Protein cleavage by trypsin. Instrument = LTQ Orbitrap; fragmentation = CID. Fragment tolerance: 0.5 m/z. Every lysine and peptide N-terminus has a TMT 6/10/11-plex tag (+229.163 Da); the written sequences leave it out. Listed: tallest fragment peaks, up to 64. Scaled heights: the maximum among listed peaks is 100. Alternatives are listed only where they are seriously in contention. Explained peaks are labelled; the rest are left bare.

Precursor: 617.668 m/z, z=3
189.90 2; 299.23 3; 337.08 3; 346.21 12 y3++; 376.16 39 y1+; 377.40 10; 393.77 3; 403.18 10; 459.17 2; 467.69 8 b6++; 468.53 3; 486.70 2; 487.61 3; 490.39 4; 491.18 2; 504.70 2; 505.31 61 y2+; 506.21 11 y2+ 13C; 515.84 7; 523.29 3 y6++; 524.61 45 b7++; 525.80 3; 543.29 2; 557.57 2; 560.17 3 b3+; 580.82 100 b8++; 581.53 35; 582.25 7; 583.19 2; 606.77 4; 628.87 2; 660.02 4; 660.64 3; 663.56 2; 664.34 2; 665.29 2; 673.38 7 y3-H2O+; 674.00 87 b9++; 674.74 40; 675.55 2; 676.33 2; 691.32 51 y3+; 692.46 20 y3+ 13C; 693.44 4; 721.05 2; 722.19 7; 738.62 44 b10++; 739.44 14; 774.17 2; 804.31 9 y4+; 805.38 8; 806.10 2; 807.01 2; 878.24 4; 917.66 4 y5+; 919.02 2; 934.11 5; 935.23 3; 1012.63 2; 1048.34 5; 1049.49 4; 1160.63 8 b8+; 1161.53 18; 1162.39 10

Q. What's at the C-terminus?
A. Lysine [K].

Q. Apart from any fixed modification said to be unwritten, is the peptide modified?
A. No, none to report.

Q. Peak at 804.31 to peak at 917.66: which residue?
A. It works out to 113.35, which fits leucine or isoleucine (L/I) (residue mass 113.08).

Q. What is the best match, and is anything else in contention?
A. {"AMQDMQLLWEK": "99%"}

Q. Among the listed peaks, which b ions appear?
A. b3, b6, b7, b8, b9 and b10.

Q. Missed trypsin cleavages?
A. No.

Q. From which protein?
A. SURP and G-patch domain-containing protein 1 (SUGP1, Q8IWZ8), residues 464 to 474.

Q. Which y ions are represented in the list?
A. y1, y2, y3, y4, y5 and y6.